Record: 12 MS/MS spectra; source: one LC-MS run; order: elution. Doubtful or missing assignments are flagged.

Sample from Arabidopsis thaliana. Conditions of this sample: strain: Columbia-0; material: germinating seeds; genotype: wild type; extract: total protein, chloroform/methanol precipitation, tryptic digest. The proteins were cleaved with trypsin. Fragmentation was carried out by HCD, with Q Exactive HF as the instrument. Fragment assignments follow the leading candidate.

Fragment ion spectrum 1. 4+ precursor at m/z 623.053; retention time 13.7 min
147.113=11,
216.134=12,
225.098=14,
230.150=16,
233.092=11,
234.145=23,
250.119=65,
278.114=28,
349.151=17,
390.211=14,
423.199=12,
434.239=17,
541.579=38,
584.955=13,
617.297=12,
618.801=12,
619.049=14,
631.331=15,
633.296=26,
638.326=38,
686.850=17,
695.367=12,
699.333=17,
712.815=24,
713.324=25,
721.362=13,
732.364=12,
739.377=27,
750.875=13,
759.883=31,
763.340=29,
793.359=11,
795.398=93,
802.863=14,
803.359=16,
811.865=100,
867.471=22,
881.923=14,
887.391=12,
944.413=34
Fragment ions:
| m/z | ion |
|---|---|
| 147.113 | y1 |
| 234.145 | y2 |
| 699.333 | y6 |
| 887.391 | y8 |
| 944.413 | y9 |
| 712.815 | y14^2+ |
| 763.340 | y15^2+ |
| 811.865 | y16^2+ |
| 541.579 | y16^3+ |
| 216.134 | b2 |
| 638.326 | b6 |
| 739.377 | b7 |
| 867.471 | b8 |
| 434.239 | b8^2+ |
| 802.863 | y16-H2O^2+ |
| 803.359 | y16-NH3^2+ |
| 721.362 | b7-H2O |
| 618.801 | precursor-NH3^4+ |
| 225.098 | internal SH |
| 230.150 | internal TK |
| 423.199 | internal HGLD |
| 619.049 | precursor-NH3^4+ isotope |
Ranking: {"KSHGLDTKPTAQGSHGGMSSYQSK": 0.90}

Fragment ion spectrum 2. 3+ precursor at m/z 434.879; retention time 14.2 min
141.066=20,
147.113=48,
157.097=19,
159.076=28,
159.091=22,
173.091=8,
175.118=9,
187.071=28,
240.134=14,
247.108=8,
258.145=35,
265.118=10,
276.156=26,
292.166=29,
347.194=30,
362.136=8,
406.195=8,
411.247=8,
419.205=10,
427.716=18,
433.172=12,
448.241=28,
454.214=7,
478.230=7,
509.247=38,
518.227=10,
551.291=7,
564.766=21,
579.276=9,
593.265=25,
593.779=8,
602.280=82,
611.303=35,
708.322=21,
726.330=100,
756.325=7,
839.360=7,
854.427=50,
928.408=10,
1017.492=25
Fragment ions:
| m/z | ion |
|---|---|
| 147.113 | y1 |
| 276.156 | y2 |
| 347.194 | y3 |
| 448.241 | y4 |
| 611.303 | y5 |
| 726.330 | y6 |
| 854.427 | y7 |
| 427.716 | y7^2+ |
| 1017.492 | y8 |
| 509.247 | y8^2+ |
| 602.280 | y10^2+ |
| 157.097 | b2 |
| 708.322 | y6-H2O |
| 419.205 | y7-NH3^2+ |
| 564.766 | y9-H2O^2+ |
| 258.145 | a3 |
| 159.076 | internal GE-CO |
| 173.091 | internal TA |
| 187.071 | internal GE |
| 247.108 | internal YT-H2O |
| 265.118 | internal YT |
| 292.166 | internal YK |
| 478.230 | internal GEYK |
Ranking: {"VGEYKDYTAEK": 0.99}

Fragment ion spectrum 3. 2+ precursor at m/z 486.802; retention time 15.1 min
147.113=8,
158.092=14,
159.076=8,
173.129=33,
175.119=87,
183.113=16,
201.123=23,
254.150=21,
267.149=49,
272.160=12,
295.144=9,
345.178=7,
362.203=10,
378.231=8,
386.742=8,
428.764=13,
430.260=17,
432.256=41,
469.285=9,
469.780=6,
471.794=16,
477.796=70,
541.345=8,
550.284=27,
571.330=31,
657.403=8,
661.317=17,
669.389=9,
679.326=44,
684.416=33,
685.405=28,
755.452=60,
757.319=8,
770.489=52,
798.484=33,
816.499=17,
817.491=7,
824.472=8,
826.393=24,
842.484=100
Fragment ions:
| m/z | ion |
|---|---|
| 175.119 | y1 |
| 432.256 | y4 |
| 386.742 | y7^2+ |
| 430.260 | y8^2+ |
| 201.123 | b2 |
| 272.160 | b3 |
| 541.345 | b5 |
| 685.405 | b7 |
| 798.484 | b8 |
| 158.092 | y1-NH3 |
| 571.330 | y5-NH3 |
| 684.416 | y6-NH3 |
| 755.452 | y7-NH3 |
| 378.231 | y7-NH3^2+ |
| 842.484 | y8-NH3 |
| 183.113 | b2-H2O |
| 254.150 | b3-H2O |
| 173.129 | a2 |
| 657.403 | a7 |
| 770.489 | a8 |
| 477.796 | precursor-H2O^2+ |
| 159.076 | internal SA |
Ranking: {"LSALRGSIR": 0.99}
Looks chimeric with: FFESTNTK (2+), giving y1 147.113, b2 295.144, y3 362.203, y5 550.284, y6 679.326, y7 826.393

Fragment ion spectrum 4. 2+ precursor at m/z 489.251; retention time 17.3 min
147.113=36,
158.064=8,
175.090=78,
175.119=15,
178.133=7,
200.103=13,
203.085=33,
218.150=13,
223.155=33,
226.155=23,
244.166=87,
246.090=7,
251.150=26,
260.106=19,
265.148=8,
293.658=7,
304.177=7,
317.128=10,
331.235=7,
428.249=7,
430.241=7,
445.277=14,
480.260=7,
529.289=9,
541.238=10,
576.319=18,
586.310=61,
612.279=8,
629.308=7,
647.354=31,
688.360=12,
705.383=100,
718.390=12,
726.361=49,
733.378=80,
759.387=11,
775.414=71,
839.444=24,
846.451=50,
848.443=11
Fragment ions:
| m/z | ion |
|---|---|
| 147.113 | y1 |
| 218.150 | y2 |
| 331.235 | y3 |
| 445.277 | y4 |
| 576.319 | y5 |
| 647.354 | y6 |
| 718.390 | y7 |
| 775.414 | y8 |
| 846.451 | y9 |
| 203.085 | b2 |
| 260.106 | b3 |
| 428.249 | y4-NH3 |
| 175.090 | a2 |
| 200.103 | internal AGA |
| 317.128 | internal AMN |
Ranking: {"MAGAAMNLAK": 0.99}

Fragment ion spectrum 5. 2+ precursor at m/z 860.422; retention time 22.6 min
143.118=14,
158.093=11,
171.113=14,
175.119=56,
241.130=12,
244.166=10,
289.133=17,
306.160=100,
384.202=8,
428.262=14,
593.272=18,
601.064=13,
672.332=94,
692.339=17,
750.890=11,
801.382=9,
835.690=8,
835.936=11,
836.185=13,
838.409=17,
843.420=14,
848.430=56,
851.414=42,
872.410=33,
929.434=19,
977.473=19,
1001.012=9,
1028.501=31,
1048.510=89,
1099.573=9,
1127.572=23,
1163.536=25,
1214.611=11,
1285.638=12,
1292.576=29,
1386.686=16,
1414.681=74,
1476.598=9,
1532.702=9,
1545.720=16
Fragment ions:
| m/z | ion |
|---|---|
| 175.119 | y1 |
| 306.160 | y2 |
| 593.272 | y5 |
| 692.339 | y6 |
| 848.430 | y8 |
| 977.473 | y9 |
| 1048.510 | y10 |
| 1163.536 | y11 |
| 1292.576 | y12 |
| 171.113 | b2 |
| 428.262 | b4 |
| 672.332 | b6 |
| 872.410 | b8 |
| 929.434 | b9 |
| 1028.501 | b10 |
| 1127.572 | b11 |
| 1214.611 | b12 |
| 1285.638 | b13 |
| 1414.681 | b14 |
| 1545.720 | b15 |
| 158.093 | y1-NH3 |
| 289.133 | y2-NH3 |
| 1532.702 | y14-NH3 |
| 143.118 | a2 |
| 244.166 | a3 |
| 1099.573 | a11 |
| 1386.686 | a14 |
| 851.414 | precursor-H2O^2+ |
Ranking: {"AVTREDAEGVVSAEMR": 0.99}

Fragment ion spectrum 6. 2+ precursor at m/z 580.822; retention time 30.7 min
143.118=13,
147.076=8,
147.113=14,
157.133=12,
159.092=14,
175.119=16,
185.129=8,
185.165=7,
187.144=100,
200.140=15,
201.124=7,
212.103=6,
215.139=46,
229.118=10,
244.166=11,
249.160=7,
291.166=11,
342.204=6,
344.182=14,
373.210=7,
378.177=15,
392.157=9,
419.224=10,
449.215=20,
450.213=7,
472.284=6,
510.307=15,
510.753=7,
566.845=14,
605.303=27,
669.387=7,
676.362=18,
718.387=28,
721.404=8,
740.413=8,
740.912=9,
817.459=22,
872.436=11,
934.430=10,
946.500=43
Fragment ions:
| m/z | ion |
|---|---|
| 147.113 | y1 |
| 291.166 | y3 |
| 419.224 | y4 |
| 605.303 | y5 |
| 718.387 | y6 |
| 817.459 | y7 |
| 946.500 | y8 |
| 215.139 | b2 |
| 344.182 | b3 |
| 187.144 | a2 |
| 201.124 | internal EV-CO |
| 229.118 | internal EV |
| 342.204 | internal LEV |
| 159.092 | W immonium |
Ranking: {"TLEVIWQGSK": 0.99}

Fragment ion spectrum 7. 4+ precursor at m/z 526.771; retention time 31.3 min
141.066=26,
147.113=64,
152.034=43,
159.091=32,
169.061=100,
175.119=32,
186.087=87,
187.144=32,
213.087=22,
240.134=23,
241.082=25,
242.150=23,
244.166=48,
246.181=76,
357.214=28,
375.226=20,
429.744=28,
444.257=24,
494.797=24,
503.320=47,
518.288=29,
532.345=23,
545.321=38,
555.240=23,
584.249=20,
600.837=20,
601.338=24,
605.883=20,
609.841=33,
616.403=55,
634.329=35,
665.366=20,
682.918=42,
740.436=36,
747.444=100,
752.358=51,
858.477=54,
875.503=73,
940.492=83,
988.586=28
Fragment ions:
| m/z | ion |
|---|---|
| 147.113 | y1 |
| 246.181 | y2 |
| 375.226 | y3 |
| 503.320 | y4 |
| 616.403 | y5 |
| 747.444 | y6 |
| 875.503 | y7 |
| 988.586 | y8 |
| 494.797 | y8^2+ |
| 545.321 | y9^2+ |
| 609.841 | y10^2+ |
| 186.087 | b2 |
| 357.214 | y3-H2O |
| 858.477 | y7-NH3 |
| 429.744 | y7-NH3^2+ |
| 600.837 | y10-H2O^2+ |
| 169.061 | b2-NH3 |
| 555.240 | b5-NH3 |
| 242.150 | internal LQ |
| 601.338 | y10-H2O^2+ isotope |
Ranking: {"GQEEKDAQETLQMLKEVK": 0.99}

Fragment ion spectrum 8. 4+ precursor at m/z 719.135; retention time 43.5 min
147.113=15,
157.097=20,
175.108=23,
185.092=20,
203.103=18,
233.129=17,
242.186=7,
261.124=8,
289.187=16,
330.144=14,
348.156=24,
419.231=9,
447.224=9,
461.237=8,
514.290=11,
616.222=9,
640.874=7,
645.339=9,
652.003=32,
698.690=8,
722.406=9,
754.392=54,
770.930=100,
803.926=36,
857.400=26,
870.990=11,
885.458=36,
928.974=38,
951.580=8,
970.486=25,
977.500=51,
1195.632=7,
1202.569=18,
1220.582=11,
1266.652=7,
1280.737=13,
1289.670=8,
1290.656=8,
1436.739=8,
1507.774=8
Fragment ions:
| m/z | ion |
|---|---|
| 147.113 | y1 |
| 951.580 | y7 |
| 1280.737 | y10 |
| 640.874 | y10^2+ |
| 722.406 | y11^2+ |
| 770.930 | y12^2+ |
| 514.290 | y12^3+ |
| 870.990 | y14^2+ |
| 242.186 | b2 |
| 857.400 | b8 |
| 970.486 | b9 |
| 1220.582 | b11 |
| 1202.569 | b11-H2O |
| 330.144 | internal PYS-H2O |
| 348.156 | internal PYS |
| 461.237 | internal YSIP |
| 616.222 | internal PDSNSD |
Ranking: {"KLPDSNSDLYSIPYSEIYRPFLKK": 0.90}

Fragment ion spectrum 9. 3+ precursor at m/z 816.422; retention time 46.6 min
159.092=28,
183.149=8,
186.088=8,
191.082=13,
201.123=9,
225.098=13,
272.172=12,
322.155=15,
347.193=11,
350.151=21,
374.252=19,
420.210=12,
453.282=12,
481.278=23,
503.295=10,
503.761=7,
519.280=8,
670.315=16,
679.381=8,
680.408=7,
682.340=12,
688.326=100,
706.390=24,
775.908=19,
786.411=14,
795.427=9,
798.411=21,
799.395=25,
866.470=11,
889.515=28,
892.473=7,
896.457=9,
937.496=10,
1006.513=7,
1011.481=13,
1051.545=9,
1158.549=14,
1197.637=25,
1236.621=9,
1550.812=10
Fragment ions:
| m/z | ion |
|---|---|
| 272.172 | y2 |
| 1197.637 | y10 |
| 1550.812 | y14 |
| 775.908 | y14^2+ |
| 350.151 | b2 |
| 322.155 | a2 |
| 159.092 | W immonium |
Ranking: {"YWVSFLTPAGQPSQSIYHIPR": 0.60}
Looks chimeric with: LSGSEFDSFMAIAEK (2+), giving b2 201.123, y3 347.193, y8 896.457, y9 1011.481, y10 1158.549

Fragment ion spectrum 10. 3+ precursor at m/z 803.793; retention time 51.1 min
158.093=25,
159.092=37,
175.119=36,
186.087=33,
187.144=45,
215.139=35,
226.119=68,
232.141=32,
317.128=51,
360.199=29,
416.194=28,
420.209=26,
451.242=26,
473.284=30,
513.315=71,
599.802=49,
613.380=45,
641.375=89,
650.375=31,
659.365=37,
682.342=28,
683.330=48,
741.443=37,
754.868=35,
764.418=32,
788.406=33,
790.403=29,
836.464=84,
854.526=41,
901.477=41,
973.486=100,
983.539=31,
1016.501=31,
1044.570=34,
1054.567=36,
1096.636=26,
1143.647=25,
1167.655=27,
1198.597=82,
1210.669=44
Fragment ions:
| m/z | ion |
|---|---|
| 836.464 | y7 |
| 983.539 | y8 |
| 1054.567 | y9 |
| 1167.655 | y10 |
| 215.139 | b2 |
| 1044.570 | b10 |
| 1143.647 | b11 |
| 187.144 | a2 |
Ranking: {"TLTEKPFGIGVVLAFPHDLNIK": 0.90}

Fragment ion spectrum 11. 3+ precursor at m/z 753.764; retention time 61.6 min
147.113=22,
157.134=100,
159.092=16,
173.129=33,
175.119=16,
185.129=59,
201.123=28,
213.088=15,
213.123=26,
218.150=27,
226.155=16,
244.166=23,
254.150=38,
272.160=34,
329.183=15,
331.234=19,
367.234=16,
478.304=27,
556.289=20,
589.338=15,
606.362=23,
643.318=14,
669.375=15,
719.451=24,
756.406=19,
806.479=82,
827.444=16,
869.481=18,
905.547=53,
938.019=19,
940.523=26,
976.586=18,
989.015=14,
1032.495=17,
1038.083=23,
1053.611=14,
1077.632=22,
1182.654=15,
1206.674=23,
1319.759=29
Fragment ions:
| m/z | ion |
|---|---|
| 147.113 | y1 |
| 218.150 | y2 |
| 331.234 | y3 |
| 478.304 | y4 |
| 606.362 | y5 |
| 719.451 | y6 |
| 806.479 | y7 |
| 905.547 | y8 |
| 976.586 | y9 |
| 1077.632 | y10 |
| 1206.674 | y11 |
| 1319.759 | y12 |
| 938.019 | y17^2+ |
| 1038.083 | y19^2+ |
| 185.129 | b2 |
| 272.160 | b3 |
| 589.338 | b6 |
| 827.444 | b8 |
| 940.523 | b9 |
| 1053.611 | b10 |
| 1182.654 | b11 |
| 201.123 | y2-NH3 |
| 254.150 | b3-H2O |
| 367.234 | b4-H2O |
| 157.134 | a2 |
| 244.166 | a3 |
| 329.183 | internal SLQ |
Ranking: {"ALSIFGTHIIETAVSLQFLAK": 0.99}

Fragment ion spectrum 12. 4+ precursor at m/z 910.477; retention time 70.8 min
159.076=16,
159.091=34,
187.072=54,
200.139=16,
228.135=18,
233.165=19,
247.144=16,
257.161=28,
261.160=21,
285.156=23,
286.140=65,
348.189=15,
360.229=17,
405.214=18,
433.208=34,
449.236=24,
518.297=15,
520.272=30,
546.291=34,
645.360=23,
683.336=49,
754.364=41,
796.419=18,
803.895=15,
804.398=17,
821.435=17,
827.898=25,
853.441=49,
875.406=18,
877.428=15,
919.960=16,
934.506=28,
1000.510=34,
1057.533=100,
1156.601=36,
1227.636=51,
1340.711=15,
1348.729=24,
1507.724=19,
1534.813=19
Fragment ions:
| m/z | ion |
|---|---|
| 348.189 | y3 |
| 449.236 | y4 |
| 520.272 | y5 |
| 683.336 | y6 |
| 796.419 | y7 |
| 853.441 | y8 |
| 1000.510 | y9 |
| 1057.533 | y10 |
| 1156.601 | y11 |
| 1227.636 | y12 |
| 1340.711 | y13 |
| 187.072 | b2 |
| 286.140 | b3 |
| 433.208 | b4 |
| 546.291 | b5 |
| 645.360 | b6 |
| 159.076 | a2 |
| 405.214 | a4 |
| 518.297 | a5 |
| 228.135 | internal AVG |
| 233.165 | internal FI-CO |
| 247.144 | internal VF |
| 261.160 | internal FI |
| 360.229 | internal VFI |
Ranking: {"GEVFIVPAGHPFTILSQDQDFIAVGFGIYATNSK": 0.90}